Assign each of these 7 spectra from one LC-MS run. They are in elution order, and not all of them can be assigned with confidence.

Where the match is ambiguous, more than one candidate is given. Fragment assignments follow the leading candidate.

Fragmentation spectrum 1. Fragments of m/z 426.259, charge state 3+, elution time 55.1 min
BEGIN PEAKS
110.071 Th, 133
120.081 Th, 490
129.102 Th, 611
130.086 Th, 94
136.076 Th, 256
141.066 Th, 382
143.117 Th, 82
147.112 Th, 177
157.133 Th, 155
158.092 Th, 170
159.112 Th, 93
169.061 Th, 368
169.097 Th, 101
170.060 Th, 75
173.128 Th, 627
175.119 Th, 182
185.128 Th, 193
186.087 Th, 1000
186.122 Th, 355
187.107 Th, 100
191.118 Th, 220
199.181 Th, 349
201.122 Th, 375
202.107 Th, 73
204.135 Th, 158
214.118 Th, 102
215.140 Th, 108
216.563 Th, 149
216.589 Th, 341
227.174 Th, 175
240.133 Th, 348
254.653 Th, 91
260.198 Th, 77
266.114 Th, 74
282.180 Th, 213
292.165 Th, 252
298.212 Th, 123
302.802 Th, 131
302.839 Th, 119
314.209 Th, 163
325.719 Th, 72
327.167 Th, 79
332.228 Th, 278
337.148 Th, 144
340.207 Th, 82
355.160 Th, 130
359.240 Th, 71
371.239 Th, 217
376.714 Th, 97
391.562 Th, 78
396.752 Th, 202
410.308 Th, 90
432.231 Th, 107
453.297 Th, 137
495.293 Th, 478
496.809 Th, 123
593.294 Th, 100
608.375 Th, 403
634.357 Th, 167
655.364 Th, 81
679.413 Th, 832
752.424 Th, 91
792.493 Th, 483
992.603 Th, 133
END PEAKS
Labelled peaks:
- b2, 186.087
- y6, 679.413
- internal-SL-CO, 173.128
- y1-H2O, 129.102
- y7, 792.493
- y4, 495.293
- y5, 608.375
- internal-SL, 201.122
- b2-NH3, 169.061
- y2-H2O, 186.122
- internal-LL-CO, 199.181
- y3, 332.228
- imm. Y, 136.076
- internal-YK, 292.165
- y7^2, 396.752
- internal-LA, 185.128
- y1, 147.112
- internal-LL, 227.174
- a2, 158.092
- internal-SLL, 314.209
- y2, 204.135
- internal-LA-CO, 157.133
- y8^2, 453.297
- y9, 992.603
- b4-NH3, 355.160
- internal-LLA, 298.212
- y9^2, 496.809
- internal-NV, 214.118
- y2-NH3, 187.107
- y1-NH3, 130.086
- y6^2, 340.207
Proposed sequence: ANVSLLALYKGK
Confidence in the match: 99%

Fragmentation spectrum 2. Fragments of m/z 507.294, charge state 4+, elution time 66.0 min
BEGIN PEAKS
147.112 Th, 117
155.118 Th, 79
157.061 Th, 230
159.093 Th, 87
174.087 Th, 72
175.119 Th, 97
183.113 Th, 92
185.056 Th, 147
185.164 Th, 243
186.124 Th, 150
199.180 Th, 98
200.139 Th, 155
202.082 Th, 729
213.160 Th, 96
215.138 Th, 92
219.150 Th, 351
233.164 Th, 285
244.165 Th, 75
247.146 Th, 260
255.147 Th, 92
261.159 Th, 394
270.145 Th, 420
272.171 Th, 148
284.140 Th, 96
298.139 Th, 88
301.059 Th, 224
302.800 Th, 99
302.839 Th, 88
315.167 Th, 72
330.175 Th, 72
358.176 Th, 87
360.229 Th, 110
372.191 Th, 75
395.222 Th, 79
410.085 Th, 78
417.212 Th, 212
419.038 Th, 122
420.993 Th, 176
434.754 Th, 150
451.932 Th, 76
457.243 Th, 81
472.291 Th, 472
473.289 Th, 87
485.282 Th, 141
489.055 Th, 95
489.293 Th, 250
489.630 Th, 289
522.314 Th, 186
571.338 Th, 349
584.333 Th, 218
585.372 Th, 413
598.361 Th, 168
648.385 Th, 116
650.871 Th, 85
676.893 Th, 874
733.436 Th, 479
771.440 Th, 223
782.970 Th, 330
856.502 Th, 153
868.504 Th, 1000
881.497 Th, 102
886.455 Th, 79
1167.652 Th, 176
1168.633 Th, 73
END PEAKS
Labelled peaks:
- y7, 868.504
- y12^2, 676.893
- b2, 202.082
- y13^2, 733.436
- y4, 472.291
- y5, 585.372
- internal-IF, 261.159
- internal-FV-CO, 219.150
- y15^3, 571.338
- y14^2, 782.970
- y13^3+i, 489.630
- internal-IF-CO, 233.164
- internal-FV, 247.146
- y13^3, 489.293
- internal-VI-CO, 185.164
- y10^2, 584.333
- y14^3, 522.314
- y10, 1167.652
- y15^2, 856.502
- internal-GK, 186.124
- y7^2, 434.754
- y2, 272.171
- b2-NH3, 185.056
- y11^2, 648.385
- internal-IFV, 360.229
- y1, 175.119
- internal-PW, 284.140
- internal-VI, 213.160
- y2-NH3, 255.147
- b3-NH3, 298.139
- imm. W, 159.093
- b3, 315.167
- a2, 174.087
Proposed sequence: SNIFVIGKGNKPWISLPR
Confidence in the match: 99%

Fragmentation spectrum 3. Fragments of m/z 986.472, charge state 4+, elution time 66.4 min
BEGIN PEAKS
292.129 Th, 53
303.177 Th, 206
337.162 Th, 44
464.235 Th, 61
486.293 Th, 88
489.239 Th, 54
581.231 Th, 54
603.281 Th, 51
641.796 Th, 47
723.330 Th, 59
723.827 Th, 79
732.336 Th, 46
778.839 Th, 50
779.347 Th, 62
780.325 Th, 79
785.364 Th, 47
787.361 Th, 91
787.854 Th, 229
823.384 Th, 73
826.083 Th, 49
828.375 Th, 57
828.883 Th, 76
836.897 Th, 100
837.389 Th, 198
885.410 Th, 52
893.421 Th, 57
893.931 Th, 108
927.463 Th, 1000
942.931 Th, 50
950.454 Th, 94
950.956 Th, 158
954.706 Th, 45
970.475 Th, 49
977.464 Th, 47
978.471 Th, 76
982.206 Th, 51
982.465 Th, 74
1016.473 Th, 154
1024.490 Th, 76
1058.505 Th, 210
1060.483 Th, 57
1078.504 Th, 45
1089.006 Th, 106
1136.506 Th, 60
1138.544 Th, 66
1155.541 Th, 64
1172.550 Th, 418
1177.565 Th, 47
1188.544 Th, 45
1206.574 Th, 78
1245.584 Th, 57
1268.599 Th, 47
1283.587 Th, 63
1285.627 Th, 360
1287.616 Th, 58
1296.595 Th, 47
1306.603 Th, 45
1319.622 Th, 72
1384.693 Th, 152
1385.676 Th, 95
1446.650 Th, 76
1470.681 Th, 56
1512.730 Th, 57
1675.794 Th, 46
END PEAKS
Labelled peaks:
- y23^2, 1089.006
- y22^2, 1024.490
- prec-NH3^4+i, 982.465
- y24^2, 1138.544
- y26^2, 1245.584
- b9^2, 489.239
- prec-NH3^4, 982.206
- b11, 1177.565
- b9, 977.464
- b10, 1078.504
- b12, 1306.603
Proposed sequence: YLRSVGDGETVEFDVVEGEKGAEAANVTGPGGVPVQGSK with a calcium ion in place of two protons (+37.947 Da); the site is not settled
Confidence in the match: 40%
Runners-up: other (prob. 60%)

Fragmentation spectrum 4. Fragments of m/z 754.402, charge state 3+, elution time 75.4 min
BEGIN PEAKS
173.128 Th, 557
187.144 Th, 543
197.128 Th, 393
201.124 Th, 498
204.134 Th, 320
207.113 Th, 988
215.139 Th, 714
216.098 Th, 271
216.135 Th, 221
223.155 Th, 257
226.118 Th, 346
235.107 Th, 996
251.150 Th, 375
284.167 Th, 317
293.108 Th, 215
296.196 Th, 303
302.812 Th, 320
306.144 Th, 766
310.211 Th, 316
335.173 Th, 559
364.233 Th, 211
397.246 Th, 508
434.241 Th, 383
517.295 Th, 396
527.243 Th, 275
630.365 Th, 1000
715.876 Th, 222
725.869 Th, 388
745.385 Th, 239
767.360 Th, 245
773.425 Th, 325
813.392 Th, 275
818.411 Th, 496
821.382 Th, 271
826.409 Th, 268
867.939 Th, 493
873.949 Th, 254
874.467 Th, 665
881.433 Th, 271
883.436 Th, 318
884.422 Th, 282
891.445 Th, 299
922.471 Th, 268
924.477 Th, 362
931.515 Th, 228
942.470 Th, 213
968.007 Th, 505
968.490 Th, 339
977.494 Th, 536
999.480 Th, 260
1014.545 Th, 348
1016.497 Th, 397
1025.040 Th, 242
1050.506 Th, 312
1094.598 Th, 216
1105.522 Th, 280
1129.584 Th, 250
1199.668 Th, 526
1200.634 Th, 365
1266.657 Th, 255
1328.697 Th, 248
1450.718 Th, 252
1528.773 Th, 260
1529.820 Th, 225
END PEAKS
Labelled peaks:
- b2, 235.107
- a2, 207.113
- b3, 306.144
- y10, 1199.668
- y6, 773.425
- y2, 284.167
- y11, 1328.697
Proposed sequence: AYAISAGVSLEGQQLFQTIHK
Confidence in the match: 80%
Runners-up: other (prob. 20%)

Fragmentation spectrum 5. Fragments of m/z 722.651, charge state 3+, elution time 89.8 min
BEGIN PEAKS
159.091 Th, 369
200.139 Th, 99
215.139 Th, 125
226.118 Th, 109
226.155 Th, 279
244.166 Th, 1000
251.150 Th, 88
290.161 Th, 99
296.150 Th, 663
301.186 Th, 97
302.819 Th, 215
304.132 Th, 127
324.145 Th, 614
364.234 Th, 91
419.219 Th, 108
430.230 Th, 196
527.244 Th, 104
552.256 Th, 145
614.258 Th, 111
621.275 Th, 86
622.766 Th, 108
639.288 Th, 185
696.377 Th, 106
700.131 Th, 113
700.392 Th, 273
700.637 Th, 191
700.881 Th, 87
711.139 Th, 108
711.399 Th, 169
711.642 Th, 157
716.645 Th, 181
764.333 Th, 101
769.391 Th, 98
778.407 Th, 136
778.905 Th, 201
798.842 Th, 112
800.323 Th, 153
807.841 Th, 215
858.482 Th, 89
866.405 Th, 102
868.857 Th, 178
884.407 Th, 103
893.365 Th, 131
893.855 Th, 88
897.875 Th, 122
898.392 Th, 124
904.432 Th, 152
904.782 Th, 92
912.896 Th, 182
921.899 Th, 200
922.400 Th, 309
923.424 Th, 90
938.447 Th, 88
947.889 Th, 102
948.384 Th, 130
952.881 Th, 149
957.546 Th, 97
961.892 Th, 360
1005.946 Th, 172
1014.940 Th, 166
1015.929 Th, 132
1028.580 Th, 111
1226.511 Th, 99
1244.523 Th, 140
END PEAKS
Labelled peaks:
- y2, 244.166
- a2, 296.150
- b2, 324.145
- imm. W, 159.091
- b16^2, 961.892
- y16^2+i, 922.400
- y2-H2O, 226.155
- y14^2, 807.841
- y16^2, 921.899
- y4, 430.230
- b5, 639.288
- y16-H2O^2, 912.896
- prec-H2O^3, 716.645
- b14^2, 868.857
- y17-H2O^2, 1005.946
- y17^2, 1014.940
- b16-H2O^2, 952.881
- b4, 552.256
- y11, 1244.523
- y14-H2O^2, 798.842
- y11-NH3^2, 614.258
- b3-H2O, 419.219
- y11^2, 622.766
- y13^2, 764.333
- y11-H2O, 1226.511
- b5-H2O, 621.275
Proposed sequence: HWLDSPWPGFFNVDGEPK plus a calcium ion in place of two protons (+37.947 Da), site not determined
Confidence in the match: 40%
Runners-up: other (prob. 60%)

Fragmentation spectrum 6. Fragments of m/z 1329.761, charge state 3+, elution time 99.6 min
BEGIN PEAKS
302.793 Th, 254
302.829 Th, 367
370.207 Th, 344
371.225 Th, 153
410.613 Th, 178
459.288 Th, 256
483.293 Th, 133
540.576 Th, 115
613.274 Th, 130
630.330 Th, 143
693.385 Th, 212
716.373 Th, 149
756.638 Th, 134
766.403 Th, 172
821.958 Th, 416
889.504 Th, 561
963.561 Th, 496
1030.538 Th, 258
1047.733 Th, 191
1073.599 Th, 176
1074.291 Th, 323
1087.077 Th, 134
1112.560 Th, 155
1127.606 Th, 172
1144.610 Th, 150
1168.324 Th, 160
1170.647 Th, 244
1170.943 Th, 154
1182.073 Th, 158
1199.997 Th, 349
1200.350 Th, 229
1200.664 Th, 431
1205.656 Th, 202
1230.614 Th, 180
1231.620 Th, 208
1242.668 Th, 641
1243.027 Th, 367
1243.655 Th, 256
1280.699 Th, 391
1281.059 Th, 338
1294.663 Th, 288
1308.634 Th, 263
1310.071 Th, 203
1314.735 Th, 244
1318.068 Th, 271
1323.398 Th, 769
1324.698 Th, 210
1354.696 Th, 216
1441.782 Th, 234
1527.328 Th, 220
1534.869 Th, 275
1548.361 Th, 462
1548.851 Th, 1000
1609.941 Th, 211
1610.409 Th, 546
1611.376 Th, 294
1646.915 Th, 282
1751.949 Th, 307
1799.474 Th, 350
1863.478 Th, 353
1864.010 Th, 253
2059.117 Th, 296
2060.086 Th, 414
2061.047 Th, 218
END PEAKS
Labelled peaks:
- b27^2, 1548.851
- prec-NH3^3, 1323.398
- y8, 889.504
- y28^2, 1610.409
- y17^2, 963.561
- b21^2, 1200.664
- b18, 2060.086
- b33^2, 1863.478
- b32^2, 1799.474
- b3, 370.207
- y31^2, 1751.949
- b29^2, 1646.915
- b18^2, 1030.538
- y4, 459.288
- y33-NH3^2, 1864.010
- b25^2, 1441.782
- y6, 693.385
- b7, 766.403
- y3-NH3, 371.225
- b19^2, 1087.077
- b4, 483.293
Proposed sequence: LQQLPADFGRLVN[Deamidated]LQHLDLLNNRLVTLPVSFAQLK at M+2
Confidence in the match: 50%
Runners-up: LQQLPADFGRLVNLQ[Deamidated]HLDLLNNRLVTLPVSFAQLK at M+2 (prob. 40%)

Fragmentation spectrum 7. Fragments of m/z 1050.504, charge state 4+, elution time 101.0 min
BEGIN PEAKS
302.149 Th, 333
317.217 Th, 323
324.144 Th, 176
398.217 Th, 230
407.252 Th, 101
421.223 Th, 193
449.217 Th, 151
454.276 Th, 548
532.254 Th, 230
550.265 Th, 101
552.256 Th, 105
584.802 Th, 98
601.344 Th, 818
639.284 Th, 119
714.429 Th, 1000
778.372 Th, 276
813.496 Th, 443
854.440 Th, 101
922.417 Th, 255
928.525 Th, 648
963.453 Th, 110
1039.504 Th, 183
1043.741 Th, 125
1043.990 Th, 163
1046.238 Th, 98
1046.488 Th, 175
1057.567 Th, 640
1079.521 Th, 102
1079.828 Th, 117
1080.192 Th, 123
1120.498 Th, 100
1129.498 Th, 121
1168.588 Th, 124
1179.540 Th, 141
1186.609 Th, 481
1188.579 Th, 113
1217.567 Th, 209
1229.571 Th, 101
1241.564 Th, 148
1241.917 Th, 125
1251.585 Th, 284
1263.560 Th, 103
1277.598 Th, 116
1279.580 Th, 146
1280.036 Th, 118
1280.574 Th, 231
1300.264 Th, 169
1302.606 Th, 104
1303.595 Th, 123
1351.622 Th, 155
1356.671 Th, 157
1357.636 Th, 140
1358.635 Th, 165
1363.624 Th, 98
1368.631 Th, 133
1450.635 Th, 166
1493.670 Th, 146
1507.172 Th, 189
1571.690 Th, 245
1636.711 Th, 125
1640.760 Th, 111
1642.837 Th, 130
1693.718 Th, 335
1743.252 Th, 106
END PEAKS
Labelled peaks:
- y6, 714.429
- y5, 601.344
- y8, 928.525
- y9, 1057.567
- y4, 454.276
- y10, 1186.609
- y7, 813.496
- b30^2, 1693.718
- y3, 317.217
- b7, 922.417
- b28^2, 1571.690
- internal-LFH, 398.217
- b27^2, 1507.172
- b2, 324.144
- prec-NH3^4+i, 1046.488
- b26^2, 1450.635
- y25^2, 1356.671
- b36^3, 1351.622
- b22^2, 1279.580
- b11-H2O, 1368.631
- y10-H2O, 1168.588
- b30^3, 1129.498
- b5, 639.284
- b31^2, 1743.252
- b4, 552.256
- y7^2, 407.252
- prec-NH3^4, 1046.238
- y10-H2O^2, 584.802
Proposed sequence: HWLDSPWP[Oxidation]GFFTLD[Dehydrated]GQPRSMTCPSTGLEEDVLFHIGK
Confidence in the match: 30%
Runners-up: other (prob. 70%)

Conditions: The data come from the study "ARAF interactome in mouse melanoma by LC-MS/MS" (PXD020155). The sample derives from Mus musculus. Conditions of this sample: strain: NRAS-mutated mouse melanoma cells; material: cultured melanoma cells; medium: HAM F-12 with 10% fetal bovine serum; extract: anti-ARAF immunoprecipitation, on-bead tryptic digest. The protease used was trypsin. The measurements used Q Exactive HF-X as the mass spectrometer and HCD for fragmentation.